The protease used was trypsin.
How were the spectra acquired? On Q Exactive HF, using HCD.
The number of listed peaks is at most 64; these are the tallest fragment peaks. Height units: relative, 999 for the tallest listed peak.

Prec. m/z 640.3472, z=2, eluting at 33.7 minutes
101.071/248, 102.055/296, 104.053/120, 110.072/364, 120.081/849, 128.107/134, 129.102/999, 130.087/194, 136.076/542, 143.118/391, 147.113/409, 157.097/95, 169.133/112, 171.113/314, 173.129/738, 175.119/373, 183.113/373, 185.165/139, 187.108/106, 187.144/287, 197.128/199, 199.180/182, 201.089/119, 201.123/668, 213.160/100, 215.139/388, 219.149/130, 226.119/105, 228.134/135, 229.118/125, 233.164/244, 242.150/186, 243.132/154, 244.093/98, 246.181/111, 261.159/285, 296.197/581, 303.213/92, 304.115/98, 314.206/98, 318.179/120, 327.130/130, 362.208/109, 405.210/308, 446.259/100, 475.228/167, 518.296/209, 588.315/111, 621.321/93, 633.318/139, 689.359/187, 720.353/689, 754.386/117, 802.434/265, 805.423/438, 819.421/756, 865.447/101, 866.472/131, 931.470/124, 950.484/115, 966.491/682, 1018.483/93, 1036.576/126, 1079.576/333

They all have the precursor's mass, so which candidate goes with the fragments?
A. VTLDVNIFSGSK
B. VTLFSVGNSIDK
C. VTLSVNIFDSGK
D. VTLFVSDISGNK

Final answer: D, VTLFVSDISGNK. Match counts for b and y ions: 5 for A, 7 for B, 5 for C and 12 for D.

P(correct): 99%
Matched peaks:
147.113,y1
261.159,y2
318.179,y3
405.210,y4
518.296,y5
633.318,y6
720.353,y7
819.421,y8
966.491,y9
1079.576,y10
201.123,b2
314.206,b3
129.102,y1-H2O
130.087,y1-NH3
183.113,b2-H2O
296.197,b3-H2O
173.129,a2
187.108,VS internal
187.144,TL-CO internal
197.128,TL-H2O internal
215.139,TL internal
229.118,DI internal
362.208,TLF internal
120.081,F immonium